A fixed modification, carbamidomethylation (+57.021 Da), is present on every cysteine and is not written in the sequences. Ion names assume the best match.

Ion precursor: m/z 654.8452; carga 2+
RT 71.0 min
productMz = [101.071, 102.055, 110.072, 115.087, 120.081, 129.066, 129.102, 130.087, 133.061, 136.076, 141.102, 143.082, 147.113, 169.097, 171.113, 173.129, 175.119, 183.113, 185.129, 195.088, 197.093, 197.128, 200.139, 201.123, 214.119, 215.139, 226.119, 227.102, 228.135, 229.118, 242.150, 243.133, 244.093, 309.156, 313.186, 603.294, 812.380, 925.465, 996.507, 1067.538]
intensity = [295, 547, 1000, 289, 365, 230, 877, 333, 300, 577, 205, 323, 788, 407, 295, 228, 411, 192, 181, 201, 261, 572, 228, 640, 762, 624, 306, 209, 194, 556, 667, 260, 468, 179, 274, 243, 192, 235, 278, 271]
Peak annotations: 147.113 y1, 812.380 y7, 925.465 y8, 996.507 y9, 1067.538 y10, 143.082 b2, 242.150 b3, 313.186 b4, 129.102 y1-H2O, 130.087 y1-NH3, 115.087 a2, 102.055 imm. E, 136.076 imm. Y
Sequences that fit:
1. AAVAALENTYGTK (prob. 0.99)
Modifications: none | Matched intensity: 37% | Bond coverage: 6 of 12 | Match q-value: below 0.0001 | Protein's organism: Caenorhabditis elegans | Stretches of unproven order: E7-T12

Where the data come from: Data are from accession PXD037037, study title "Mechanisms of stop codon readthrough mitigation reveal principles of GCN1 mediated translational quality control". Species listed for the study: Caenorhabditis elegans and Homo sapiens. The digest was prepared with trypsin. Spectra were acquired by HCD fragmentation; the instrument was Q Exactive HF.